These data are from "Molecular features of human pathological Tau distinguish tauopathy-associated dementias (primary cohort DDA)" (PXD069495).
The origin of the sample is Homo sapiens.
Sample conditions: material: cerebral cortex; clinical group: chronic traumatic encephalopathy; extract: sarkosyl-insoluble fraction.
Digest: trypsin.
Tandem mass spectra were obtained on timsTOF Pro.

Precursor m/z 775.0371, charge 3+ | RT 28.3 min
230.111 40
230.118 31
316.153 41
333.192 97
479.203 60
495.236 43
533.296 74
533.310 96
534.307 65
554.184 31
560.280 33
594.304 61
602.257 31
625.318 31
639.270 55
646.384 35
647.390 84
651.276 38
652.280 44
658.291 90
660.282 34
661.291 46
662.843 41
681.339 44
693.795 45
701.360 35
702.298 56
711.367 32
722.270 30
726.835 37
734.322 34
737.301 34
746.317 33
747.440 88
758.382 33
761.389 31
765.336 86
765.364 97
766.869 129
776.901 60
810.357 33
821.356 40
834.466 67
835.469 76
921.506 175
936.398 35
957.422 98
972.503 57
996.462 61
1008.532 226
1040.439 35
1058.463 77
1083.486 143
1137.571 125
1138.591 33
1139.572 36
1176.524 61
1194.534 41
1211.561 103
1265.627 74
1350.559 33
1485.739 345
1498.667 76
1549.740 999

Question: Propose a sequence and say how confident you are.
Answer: AGTHQVSM(+15.99)ETQESSSTLTVASR, probability 0.99

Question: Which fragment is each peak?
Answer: b3+ 230.11; y3+ 333.19; b9++ 479.20; b5+ 495.24; y5+ 533.31; y11-H2O++ 560.28; b6+ 594.30; y6+ 646.38; b12++ 658.29; b7+ 681.34; y7+ 747.44; b8-H2O+ 810.36; y8+ 834.47; y9+ 921.51; b9+ 957.42; y10+ 1008.53; b10-H2O+ 1040.44; b10+ 1058.46; y11+ 1137.57; y12+ 1265.63

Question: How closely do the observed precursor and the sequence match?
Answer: The m/z should be 775.0325 in theory, so the error is +5.9 ppm.

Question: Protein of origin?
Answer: A-kinase anchor protein 10, mitochondrial (AKAP10, O43572), residues 255 to 276.

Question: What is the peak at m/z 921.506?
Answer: m/z: 921.506 | Ion: y9+ | Description: the last 9 residues (SSTLTVASR), charge 1+

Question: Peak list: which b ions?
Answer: b3, b5, b6, b7, b9, b10 and b12.